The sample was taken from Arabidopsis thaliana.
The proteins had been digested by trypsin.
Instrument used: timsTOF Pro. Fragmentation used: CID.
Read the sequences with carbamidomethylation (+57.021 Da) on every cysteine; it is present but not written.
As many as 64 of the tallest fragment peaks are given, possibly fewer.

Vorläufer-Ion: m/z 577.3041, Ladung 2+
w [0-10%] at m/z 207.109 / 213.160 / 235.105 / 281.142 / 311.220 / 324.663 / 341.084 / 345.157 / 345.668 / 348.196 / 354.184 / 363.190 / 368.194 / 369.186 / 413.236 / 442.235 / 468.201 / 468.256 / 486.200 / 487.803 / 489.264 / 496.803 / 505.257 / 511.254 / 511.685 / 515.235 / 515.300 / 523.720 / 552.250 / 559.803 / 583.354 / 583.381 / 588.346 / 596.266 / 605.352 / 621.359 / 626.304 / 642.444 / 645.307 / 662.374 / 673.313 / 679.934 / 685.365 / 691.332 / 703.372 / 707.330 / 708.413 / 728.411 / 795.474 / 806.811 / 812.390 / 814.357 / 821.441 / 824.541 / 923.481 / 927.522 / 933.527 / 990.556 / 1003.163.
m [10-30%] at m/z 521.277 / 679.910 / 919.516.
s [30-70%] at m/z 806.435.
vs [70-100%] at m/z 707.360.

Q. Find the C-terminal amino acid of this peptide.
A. R (arginine).

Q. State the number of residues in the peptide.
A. Its length is 10 residues.

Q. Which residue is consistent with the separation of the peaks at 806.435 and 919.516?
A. The gap equals 113.081 and corresponds to leucine or isoleucine (L/I), which has a residue mass of 113.084.

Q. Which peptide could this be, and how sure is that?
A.
1) YALVWGTSTR, probability 0.99

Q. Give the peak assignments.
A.
- y5, 521.277
- y6, 707.360
- y6²⁺, 354.184
- y7, 806.435
- y8, 919.516
- y9, 990.556
- b3, 348.196
- y6-NH3²⁺, 345.668

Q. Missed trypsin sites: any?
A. No.

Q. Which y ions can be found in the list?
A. y5, y6, y7, y8 and y9.

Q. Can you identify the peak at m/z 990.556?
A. mz=990.556; ion=y9; description=the last 9 residues (ALVWGTSTR), charge 1+

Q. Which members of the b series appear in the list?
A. b3.